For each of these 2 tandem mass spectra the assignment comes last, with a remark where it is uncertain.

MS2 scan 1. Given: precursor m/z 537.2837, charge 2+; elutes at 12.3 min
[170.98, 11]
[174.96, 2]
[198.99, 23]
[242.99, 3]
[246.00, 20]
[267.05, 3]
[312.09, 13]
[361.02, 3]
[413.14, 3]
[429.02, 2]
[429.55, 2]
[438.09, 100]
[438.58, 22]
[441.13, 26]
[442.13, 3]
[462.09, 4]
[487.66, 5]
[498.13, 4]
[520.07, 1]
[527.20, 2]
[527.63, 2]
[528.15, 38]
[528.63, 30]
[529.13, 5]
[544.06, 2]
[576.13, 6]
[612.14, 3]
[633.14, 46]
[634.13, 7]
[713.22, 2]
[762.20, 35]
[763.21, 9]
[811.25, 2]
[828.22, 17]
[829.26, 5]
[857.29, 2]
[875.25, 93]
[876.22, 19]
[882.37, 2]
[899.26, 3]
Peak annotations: 312.09 = y2 or b3; 413.14 = y3; 441.13 = y7-H2O++ or b8-H2O++; 528.15 = precursor-H2O++; 544.06 = b5-H2O; 762.20 = y6 or b7
Matches:
1. SSHLHVTHR (0.60)

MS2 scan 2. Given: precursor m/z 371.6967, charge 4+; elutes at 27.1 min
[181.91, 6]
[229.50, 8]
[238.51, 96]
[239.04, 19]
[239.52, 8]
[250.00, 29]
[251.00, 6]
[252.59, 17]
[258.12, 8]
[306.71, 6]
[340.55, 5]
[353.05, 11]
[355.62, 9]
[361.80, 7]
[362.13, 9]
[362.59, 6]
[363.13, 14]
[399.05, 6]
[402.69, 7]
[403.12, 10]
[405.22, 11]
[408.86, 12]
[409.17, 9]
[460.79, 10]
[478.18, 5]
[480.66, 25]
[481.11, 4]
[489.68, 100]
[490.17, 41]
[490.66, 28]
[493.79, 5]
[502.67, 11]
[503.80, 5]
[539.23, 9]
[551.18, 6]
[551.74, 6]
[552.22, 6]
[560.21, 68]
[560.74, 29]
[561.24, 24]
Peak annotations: 250.00 = y2; 252.59 = b4++; 258.12 = b2; 363.13 = y3; 402.69 = b6++; 405.22 = b3; 409.17 = y10+++; 478.18 = y4; 489.68 = y8++; 502.67 = b8++; 539.23 = y9++; 560.21 = b9++
Matches:
1. TRFVYHLSDLCK with an M+2 precursor (0.99)
Modifications: none
Formula: C67H104N18O18S
Residues whose order the peaks leave open: T1-R2, Y5-H6, L7-S8, C11-K12

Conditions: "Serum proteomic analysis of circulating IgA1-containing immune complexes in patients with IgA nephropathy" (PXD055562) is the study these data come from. This one is from Homo sapiens. The protease here was trypsin. Spectra were acquired by CID fragmentation; the instrument was LTQ Orbitrap Velos. MS2 resolution: low (0.5 m/z tolerance).